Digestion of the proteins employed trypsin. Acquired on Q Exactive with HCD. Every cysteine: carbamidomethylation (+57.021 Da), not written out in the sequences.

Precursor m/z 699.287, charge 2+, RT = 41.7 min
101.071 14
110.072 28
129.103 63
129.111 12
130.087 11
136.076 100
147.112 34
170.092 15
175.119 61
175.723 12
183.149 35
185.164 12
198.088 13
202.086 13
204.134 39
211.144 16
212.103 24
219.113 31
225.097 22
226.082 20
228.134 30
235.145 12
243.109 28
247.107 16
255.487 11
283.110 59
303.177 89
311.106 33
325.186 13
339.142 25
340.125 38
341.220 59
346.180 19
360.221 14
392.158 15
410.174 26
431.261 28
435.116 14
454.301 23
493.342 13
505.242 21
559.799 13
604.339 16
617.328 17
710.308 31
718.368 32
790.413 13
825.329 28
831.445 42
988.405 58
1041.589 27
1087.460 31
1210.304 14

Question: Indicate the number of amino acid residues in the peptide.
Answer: Residues: 10.

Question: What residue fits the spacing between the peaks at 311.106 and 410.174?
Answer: The gap amounts to 99.068; the matching residue is valine (V) at residue mass 99.068.

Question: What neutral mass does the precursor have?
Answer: Neutral mass: 1396.559 Da; formula: (m/z − 1.00728) × 2.

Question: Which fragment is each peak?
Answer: 101.071 imm(Q), 136.076 imm(Y), 175.119 y1, 247.107 b2-CH4SO, 283.110 a2, 303.177 y2, 311.106 b2, 392.158 b3-H2O, 410.174 b3, 710.308 y5, 825.329 y6, 988.405 y7, 1087.460 y8

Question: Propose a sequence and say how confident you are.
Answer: M[+15.9949]YVYDEYDQR
Posterior probability: 0.99

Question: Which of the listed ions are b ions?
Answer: b2 and b3.

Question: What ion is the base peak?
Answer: m/z 136.076 represents imm(Y), namely the immonium ion of tyrosine.